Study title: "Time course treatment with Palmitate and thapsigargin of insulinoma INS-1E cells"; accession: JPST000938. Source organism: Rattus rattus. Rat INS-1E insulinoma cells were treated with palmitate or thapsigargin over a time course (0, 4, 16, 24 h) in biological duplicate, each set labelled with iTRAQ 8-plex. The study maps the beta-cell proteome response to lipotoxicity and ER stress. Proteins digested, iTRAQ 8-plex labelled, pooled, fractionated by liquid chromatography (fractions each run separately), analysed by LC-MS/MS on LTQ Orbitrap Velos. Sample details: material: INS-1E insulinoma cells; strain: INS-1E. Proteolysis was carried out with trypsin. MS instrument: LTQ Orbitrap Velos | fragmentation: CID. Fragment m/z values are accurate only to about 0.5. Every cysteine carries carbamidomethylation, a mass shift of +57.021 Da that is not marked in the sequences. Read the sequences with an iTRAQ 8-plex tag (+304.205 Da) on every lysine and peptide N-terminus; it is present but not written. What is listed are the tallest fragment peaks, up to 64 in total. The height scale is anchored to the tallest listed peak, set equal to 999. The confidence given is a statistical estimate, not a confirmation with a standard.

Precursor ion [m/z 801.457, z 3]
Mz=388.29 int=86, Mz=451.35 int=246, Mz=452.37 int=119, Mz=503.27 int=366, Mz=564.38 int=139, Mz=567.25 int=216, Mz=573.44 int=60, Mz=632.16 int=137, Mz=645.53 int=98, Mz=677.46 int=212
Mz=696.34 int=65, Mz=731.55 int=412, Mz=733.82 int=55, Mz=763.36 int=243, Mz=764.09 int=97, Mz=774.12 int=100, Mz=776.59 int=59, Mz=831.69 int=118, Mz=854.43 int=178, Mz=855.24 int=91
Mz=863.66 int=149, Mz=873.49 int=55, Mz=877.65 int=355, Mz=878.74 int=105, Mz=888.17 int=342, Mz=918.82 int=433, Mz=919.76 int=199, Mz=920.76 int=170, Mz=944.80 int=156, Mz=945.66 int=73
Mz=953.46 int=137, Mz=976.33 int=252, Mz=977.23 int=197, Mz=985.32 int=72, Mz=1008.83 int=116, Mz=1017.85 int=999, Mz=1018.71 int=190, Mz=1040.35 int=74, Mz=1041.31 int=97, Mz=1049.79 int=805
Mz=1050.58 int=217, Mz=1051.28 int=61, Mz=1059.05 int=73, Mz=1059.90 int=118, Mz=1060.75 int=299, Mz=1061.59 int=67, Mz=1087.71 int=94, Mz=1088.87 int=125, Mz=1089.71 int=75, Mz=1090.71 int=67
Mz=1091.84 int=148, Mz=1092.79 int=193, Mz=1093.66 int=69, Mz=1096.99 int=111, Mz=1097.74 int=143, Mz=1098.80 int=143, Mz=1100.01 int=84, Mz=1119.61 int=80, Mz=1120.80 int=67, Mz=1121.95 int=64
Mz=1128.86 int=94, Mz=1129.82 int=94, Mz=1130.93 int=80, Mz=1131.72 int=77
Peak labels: y1 = 451.35 | y2 = 564.38 | b2 = 567.25 | b3 = 696.34 | b10²⁺ = 763.36 | y4 = 776.59 | b12-H2O²⁺ or y12²⁺ = 854.43 | b12²⁺ = 863.66 | y5 = 877.65 | y5+i = 878.74 | y13²⁺ = 918.82 | y14²⁺ = 976.33 | y7 = 1049.79
Top candidate: M[Oxidation]DELQLFRGDTVLLK (prob. 99%)
Modified residues: oxidation on M1 | Monoisotopic mass: 2401.3500 Da | Share of listed intensity explained: 30% | Cleavages seen: 9 of 14 | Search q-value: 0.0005 | Protein match: Transitional endoplasmic reticulum ATPase (Vcp, P46462) | Protein positions: 46-60 | Observed mass: 2401.349 Da